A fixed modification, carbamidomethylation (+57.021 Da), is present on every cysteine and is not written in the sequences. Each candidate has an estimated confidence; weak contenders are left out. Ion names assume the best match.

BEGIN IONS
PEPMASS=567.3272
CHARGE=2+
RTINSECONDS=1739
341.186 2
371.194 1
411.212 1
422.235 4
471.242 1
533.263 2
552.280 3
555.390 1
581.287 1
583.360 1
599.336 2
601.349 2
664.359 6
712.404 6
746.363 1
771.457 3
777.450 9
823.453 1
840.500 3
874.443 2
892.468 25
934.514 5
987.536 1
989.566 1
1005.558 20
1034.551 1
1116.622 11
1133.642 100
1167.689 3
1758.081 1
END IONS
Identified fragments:
y3	422.235
y5	664.359
y6	777.450
y7	892.468
y8	1005.558
b8	987.536
y4-H2O	533.263
b7-NH3	823.453
prec	1133.642
DLLE internal	471.242
Interpretation: KLDLLEQFK
Assignment confidence: 99%
Other contenders: -
Theoretical neutral mass: 1132.6492 Da; Error: -8.3 ppm; Share of listed intensity explained: 76%; Protein match: Nuclear movement protein nudC (PDIGIT_LOCUS8726, A0A9W4UG99); Protein positions: 168-176; Organism: Periconia digitata

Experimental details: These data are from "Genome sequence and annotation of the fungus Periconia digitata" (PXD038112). The sample derives from Periconia digitata. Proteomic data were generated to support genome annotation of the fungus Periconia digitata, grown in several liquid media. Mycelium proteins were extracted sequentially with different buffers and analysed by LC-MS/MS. The sample: strain: Y3 (CNCM I-4278); material: mycelium. Proteins were cut into peptides with trypsin. Instrument | timsTOF Pro.